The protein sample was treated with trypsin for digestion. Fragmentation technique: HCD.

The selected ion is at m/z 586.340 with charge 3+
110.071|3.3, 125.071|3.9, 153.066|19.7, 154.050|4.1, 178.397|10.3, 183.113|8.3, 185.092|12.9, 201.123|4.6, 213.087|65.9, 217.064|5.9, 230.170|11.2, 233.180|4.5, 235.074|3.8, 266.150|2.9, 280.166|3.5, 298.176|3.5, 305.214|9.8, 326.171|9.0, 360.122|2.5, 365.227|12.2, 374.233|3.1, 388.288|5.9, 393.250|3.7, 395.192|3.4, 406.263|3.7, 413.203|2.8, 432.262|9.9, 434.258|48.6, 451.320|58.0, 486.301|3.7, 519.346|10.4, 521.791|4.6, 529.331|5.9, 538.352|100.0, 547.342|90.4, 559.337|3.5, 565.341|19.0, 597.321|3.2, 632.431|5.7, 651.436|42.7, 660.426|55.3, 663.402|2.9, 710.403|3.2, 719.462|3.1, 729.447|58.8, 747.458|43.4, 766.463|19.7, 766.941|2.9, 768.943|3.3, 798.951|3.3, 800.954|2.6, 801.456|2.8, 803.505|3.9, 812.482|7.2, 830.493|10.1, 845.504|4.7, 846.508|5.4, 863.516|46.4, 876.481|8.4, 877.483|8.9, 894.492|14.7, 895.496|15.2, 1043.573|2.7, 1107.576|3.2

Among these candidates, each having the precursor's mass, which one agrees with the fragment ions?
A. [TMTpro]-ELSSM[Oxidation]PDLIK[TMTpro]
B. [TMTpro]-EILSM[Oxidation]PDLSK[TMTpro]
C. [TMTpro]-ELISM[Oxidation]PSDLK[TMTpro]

It is B, [TMTpro]-EILSM[Oxidation]PDLSK[TMTpro].

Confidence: 99%
Fragment assignments: 538.352: y2 | 547.342: b2 | 213.087: int(PD) | 729.447: b4-H2O | 451.320: y1 | 660.426: b3 | 434.258: b1 | 863.516: y5 | 747.458: b4 | 651.436: y3 | 766.463: y4 | 895.496: b5 isotope | 894.492: b5 | 185.092: int(PD-CO) | 519.346: a2 | 830.493: b5-CH4SO | 432.262: y5^2+ | 305.214: tag ion | 326.171: int(PDL) | 877.483: b5-H2O isotope | 876.481: b5-H2O | 183.113: int(LS-H2O) | 217.064: int(SM[Oxidation]-H2O) | 529.331: b2-H2O | 632.431: a3 | 845.504: y5-H2O | 201.123: int(LS) | 235.074: int(SM[Oxidation]) | 406.263: a1 | 597.321: y8-NH3^2+ | 719.462: a4 | 413.203: int(PDLS) | 360.122: int(M[Oxidation]PD)